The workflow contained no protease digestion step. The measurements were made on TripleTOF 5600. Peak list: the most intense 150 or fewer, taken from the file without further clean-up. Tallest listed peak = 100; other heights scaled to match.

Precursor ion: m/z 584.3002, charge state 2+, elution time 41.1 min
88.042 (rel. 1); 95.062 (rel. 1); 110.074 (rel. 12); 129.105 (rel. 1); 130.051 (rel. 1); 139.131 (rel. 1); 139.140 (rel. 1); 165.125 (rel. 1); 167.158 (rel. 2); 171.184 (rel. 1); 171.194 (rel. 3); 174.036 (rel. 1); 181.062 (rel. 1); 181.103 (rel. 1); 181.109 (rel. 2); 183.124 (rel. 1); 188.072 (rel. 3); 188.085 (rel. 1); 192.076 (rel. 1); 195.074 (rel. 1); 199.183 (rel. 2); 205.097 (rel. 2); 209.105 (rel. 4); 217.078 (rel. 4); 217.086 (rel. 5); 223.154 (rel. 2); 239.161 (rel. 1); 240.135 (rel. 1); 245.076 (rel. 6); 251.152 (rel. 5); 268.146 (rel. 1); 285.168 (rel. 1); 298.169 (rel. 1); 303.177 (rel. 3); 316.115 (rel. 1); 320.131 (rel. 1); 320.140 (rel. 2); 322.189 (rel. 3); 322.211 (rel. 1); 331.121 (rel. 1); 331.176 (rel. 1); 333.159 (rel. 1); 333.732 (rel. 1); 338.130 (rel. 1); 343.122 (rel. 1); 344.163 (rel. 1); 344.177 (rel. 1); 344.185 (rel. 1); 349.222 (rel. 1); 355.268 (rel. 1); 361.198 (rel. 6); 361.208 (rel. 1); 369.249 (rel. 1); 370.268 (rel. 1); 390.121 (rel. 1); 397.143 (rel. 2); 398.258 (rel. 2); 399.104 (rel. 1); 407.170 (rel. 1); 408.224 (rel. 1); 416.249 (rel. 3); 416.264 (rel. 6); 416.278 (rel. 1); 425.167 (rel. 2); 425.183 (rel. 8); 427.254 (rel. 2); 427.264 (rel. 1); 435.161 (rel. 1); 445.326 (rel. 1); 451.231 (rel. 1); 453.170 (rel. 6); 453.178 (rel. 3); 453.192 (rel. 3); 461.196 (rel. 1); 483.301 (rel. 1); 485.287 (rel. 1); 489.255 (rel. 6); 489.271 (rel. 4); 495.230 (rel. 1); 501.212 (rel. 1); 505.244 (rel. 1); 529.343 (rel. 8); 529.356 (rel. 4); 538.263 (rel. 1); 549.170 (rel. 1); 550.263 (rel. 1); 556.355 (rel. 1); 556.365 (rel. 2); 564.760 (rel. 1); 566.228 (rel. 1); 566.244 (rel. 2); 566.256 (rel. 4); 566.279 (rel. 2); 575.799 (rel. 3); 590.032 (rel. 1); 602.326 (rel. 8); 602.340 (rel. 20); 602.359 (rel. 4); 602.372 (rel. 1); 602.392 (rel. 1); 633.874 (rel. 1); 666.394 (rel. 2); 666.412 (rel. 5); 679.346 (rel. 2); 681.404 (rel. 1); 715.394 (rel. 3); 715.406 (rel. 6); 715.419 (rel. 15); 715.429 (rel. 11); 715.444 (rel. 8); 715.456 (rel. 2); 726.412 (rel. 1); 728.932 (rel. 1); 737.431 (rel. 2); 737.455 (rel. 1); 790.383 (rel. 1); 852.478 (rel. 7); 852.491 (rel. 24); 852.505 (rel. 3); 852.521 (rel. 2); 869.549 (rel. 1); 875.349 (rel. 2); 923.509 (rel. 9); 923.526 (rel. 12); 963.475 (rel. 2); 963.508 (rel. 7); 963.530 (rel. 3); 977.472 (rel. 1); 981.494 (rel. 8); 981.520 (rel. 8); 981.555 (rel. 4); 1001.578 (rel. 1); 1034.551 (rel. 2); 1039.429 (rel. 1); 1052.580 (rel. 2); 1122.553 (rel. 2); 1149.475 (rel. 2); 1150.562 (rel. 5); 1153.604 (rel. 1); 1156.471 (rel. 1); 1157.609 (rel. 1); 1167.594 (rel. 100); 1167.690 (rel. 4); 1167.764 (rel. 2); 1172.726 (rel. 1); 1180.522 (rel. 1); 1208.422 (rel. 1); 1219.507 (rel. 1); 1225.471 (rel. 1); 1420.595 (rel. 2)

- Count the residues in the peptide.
  9 residues long.

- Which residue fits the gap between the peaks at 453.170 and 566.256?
  The residue matching the gap of 113.086 is leucine or isoleucine (L/I), residue mass 113.084.

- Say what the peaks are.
  H immonium (110.074), y1 (205.097), a2 (217.078), b2 (245.076), b3 (316.115), internal-AHL (322.189), y2-NH3 (344.177), y2 (361.198), b4-H2O (435.161), internal-EAHL (451.231), b4 (453.170), y3 (489.255), a5 (538.263), b5 (566.256), y4 (602.340), b6 (679.346), y5 (715.429), b7-NH3 (790.383), y6 (852.478), y7 (923.526), b8 (963.508), y8-H2O (1034.551), y8 (1052.580), prec (1167.594)

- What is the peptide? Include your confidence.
  DEAHLIQRW
Reliability: near certain

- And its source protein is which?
  DNA polymerase epsilon catalytic subunit A (POLE, Q07864), residues 339 to 347.

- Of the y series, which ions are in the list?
  y1, y2, y3, y4, y5, y6, y7 and y8.